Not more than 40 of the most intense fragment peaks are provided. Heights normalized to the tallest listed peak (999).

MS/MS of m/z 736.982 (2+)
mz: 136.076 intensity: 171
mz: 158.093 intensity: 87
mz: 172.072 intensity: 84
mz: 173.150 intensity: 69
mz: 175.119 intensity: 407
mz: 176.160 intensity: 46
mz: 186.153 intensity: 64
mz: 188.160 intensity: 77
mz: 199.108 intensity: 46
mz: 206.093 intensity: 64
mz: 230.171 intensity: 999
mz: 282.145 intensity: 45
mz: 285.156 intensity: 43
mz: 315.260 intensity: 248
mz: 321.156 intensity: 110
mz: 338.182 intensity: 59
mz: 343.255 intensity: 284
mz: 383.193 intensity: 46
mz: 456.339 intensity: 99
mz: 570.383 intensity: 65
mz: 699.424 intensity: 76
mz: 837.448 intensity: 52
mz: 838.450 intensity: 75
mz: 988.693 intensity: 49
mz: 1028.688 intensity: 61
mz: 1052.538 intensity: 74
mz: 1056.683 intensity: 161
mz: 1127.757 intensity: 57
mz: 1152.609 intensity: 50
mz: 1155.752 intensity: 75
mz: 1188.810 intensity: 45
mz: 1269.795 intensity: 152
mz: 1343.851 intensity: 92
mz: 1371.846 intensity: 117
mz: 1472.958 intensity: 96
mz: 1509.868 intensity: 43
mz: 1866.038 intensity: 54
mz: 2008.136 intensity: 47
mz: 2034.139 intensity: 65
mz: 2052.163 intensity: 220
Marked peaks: 988.693 = y5+; 1188.810 = y7+ +SL; 172.072 = b2+ +NG; 285.156 = b3+ +L; 1472.958 = precursor+; 230.171 = whole tag
Candidate: NGLSLAALK[TMT6plex]K[TMT6plex] (confidence 60%)
Precursor neutral mass: 1471.949 Da

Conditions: Sample: Homo sapiens. Recorded for this sample: strain: iPSC line with NKX2-1 GFP and SFTPC tdTomato reporters; material: iPSC-derived alveolar epithelial type 2 cells; genotype: doxycycline-inducible KRAS G12D in AAVS1; extract: whole proteome; tmt mix: doxycycline vs vehicle. Proteins were subjected to digestion with trypsin. Measured on Q Exactive HF-X. Fragments with a clear isotope pattern were recalculated as singly charged ions.